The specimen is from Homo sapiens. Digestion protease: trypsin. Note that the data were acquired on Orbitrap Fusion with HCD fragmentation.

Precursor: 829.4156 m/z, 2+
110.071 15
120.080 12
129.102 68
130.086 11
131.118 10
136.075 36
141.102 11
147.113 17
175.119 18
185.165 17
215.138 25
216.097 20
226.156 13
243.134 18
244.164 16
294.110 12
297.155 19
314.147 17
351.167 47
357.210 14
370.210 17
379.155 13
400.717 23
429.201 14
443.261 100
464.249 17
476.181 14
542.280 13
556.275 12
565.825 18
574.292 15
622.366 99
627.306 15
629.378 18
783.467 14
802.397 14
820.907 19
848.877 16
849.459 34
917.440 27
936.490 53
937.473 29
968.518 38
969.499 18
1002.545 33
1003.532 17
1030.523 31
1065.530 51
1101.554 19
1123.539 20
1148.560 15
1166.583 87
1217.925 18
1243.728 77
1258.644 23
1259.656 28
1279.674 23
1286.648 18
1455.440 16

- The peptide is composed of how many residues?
  Residues: 15.

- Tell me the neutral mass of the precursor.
  First m/z − 1.00728, then × 2: 1656.817 Da.

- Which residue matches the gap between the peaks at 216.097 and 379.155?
  The residue mass of tyrosine (Y) is 163.063, which matches the gap of 163.058.

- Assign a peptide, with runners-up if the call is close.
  {"TGGYLTESGYVNLQR": 0.99}

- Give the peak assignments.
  {"Imm-Y": 136.08, "y1": 175.12, "b3": 216.10, "a4": 351.17, "b4": 379.16, "y5": 629.38, "p-NH3²⁺": 820.91, "y7": 849.46, "y8": 936.49, "y9": 1065.53, "y10-H2O": 1148.56, "y10": 1166.58, "y11": 1279.67}